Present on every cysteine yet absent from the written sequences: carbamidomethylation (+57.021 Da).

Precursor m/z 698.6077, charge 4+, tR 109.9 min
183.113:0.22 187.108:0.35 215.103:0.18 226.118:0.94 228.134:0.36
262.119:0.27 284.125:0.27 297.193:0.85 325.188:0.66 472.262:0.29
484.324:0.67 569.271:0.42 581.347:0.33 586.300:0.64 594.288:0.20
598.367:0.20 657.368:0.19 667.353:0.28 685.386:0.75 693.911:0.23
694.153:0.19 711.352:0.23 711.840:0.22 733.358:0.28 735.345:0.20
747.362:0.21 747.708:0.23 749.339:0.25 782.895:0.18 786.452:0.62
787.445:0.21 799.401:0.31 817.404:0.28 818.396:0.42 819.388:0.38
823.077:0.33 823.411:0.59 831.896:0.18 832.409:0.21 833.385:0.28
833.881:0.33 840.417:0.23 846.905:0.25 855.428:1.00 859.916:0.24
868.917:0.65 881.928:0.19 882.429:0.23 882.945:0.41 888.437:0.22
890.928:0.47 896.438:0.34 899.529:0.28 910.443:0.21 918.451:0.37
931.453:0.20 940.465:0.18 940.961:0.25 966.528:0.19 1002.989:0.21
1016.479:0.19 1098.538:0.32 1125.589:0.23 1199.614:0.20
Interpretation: AGVPAGVFNVVTGSAGAVGNELTSNPLVR, carrying a calcium ion in place of two protons (+37.947 Da) at an undetermined site (0.40)
Neutral mass: 2790.402 Da
Fragment matches: 226.118 is PAG internal; 228.134 is b3; 297.193 is a4; 325.188 is b4; 484.324 is y4; 581.347 is y5-17; 586.300 is PAGVFN internal; 598.367 is y5; 786.452 is y7; 831.896 is y17-17^2+; 881.928 is y18-18^2+; 882.429 is y18-18^2+ 13C; 890.928 is y18^2+; 899.529 is y8; 931.453 is y19-18^2+; 940.465 is y19^2+; 940.961 is y19^2+ 13C

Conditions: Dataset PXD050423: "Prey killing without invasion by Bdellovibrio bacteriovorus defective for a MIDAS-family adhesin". Sample conditions: organism: Escherichia coli prey with Bdellovibrio bacteriovorus predator; strain: B. bacteriovorus HD100 Δbd0875 on E. coli S17-1; material: empty bdelloplasts enriched by Percoll gradient; genotype: predator deletion of bd0875 (MIDAS adhesin). Digestion enzyme: trypsin. Which instrument and fragmentation? Q Exactive and HCD.